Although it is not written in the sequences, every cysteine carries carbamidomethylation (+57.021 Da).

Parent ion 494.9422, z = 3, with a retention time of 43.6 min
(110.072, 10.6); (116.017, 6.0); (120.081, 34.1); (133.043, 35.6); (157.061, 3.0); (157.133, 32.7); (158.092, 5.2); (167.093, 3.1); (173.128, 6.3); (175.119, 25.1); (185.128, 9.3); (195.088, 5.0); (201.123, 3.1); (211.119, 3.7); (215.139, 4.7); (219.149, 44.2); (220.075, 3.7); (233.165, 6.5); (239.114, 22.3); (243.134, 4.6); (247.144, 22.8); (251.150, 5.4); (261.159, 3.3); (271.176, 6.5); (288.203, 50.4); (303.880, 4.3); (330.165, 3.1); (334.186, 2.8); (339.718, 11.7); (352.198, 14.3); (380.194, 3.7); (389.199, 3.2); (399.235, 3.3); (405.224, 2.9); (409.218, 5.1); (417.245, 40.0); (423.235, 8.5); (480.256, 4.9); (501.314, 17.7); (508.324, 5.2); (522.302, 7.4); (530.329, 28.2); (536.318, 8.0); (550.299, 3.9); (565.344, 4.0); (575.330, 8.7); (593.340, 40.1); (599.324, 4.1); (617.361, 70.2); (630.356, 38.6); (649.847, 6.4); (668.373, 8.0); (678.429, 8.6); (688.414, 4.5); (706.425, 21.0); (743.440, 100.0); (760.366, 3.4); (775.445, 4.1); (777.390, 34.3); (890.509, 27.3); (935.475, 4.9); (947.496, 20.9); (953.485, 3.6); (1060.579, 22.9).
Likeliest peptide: ALTHLGICSLEIR (prob. 0.99)
Mods: only the fixed ones; Elemental formula: C64H111N19O19S; Theoretical neutral mass: 1481.8024 Da; Precursor error: +1.6 ppm; Share of listed intensity explained: 63%; Cleavages seen: 11 of 12; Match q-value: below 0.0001; Source protein: Myosin-binding protein H-like (MYBPHL, A2RUH7); Protein's organism: Homo sapiens; Neutral mass: 1481.805 Da; Order not shown by the fragments: A1-L2
Fragment annotation: 617.36 = y5, 288.20 = y2, 593.34 = b6, 417.25 = y3, 133.04 = C(cam) immonium, 777.39 = y6, 157.13 = a2, 530.33 = y4, 175.12 = y1, 1060.58 = y9, 239.11 = int TH, 706.43 = b7, 947.50 = y8, 352.20 = int LTH, 110.07 = H immonium, 185.13 = b2, 575.33 = b6-H2O, 678.43 = a7, 423.24 = b4, 536.32 = b5, 271.18 = y2-NH3, 649.85 = y11++, 173.13 = int SL-CO, 251.15 = int HL, 508.32 = a5, 158.09 = y1-NH3, 409.22 = int THLG, 935.48 = b9-H2O, 215.14 = int LT, 243.13 = int LE, 688.41 = b7-H2O, 599.32 = y10++, 565.34 = a6, 211.12 = int TH-CO, 380.19 = y6-H2O++, 953.49 = b9, 760.37 = y6-NH3, 399.24 = y3-H2O, 389.20 = y6++, 330.17 = int SLE, 201.12 = int SL, 405.22 = b4-H2O, 334.19 = int LTH-H2O
Apparently also in the isolation window: VFLENVIR (2+, m/z 495.29): 247.14 = b2, 501.31 = y4, 630.36 = y5, 743.44 = y6, 890.51 = y7

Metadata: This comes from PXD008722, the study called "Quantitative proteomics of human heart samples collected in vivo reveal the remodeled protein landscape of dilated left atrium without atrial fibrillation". The specimen is from Homo sapiens. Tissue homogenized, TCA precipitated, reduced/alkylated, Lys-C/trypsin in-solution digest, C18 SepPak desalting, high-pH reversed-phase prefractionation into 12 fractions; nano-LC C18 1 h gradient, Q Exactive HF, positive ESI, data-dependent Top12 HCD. Experimental condition: material: right atrium biopsy; clinical group: mitral valve regurgitation; fraction: 5. Digestion was done with trypsin. Fragmentation type: HCD.